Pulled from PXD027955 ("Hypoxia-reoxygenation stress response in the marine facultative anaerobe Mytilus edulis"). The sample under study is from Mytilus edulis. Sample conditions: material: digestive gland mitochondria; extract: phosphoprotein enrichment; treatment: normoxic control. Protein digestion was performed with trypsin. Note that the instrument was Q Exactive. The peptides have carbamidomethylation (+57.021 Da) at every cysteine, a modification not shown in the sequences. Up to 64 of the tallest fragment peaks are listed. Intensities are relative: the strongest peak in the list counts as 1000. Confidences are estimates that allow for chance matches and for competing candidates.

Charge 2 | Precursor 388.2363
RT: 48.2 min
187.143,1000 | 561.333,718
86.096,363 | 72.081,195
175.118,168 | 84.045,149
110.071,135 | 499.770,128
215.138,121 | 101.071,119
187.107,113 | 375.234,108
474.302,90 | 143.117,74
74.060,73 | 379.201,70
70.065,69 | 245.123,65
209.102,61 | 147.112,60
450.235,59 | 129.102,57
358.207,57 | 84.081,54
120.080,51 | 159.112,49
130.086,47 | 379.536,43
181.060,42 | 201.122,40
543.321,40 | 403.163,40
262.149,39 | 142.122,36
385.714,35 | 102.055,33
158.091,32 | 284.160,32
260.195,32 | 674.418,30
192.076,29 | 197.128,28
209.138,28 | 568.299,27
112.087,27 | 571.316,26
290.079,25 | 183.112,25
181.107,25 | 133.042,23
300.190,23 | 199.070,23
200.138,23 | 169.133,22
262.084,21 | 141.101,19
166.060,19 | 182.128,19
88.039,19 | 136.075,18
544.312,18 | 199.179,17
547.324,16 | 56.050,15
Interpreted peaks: 175.12: y1 +R; 262.15: y2 +S; 375.23: y3 +L; 474.30: y4 +V; 561.33: y5 +S; 674.42: y6 +L; 215.14: b2 +TL; 158.09: y1-NH3; 245.12: y2-NH3; 358.21: y3-NH3; 543.32: y5-H2O; 544.31: y5-NH3; 197.13: b2-H2O; 284.16: b3-H2O; 74.06: a1; 187.14: a2; 159.11: internal SV-CO; 183.11: internal LS-H2O; 187.11: internal SV; 201.12: internal LS; 300.19: internal LSV; 72.08: imm. V; 86.10: imm. L/I; 112.09: imm. R-NH3
Call: TLSVLSR (confidence 99%)
Precursor mass error: -2.5 ppm; Bond coverage: 6 of 6; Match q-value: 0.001; Protein match: Amine oxidase (MEDL_63363, A0A8S3VA73); Protein's organism: Mytilus edulis; Stretches of unproven order: none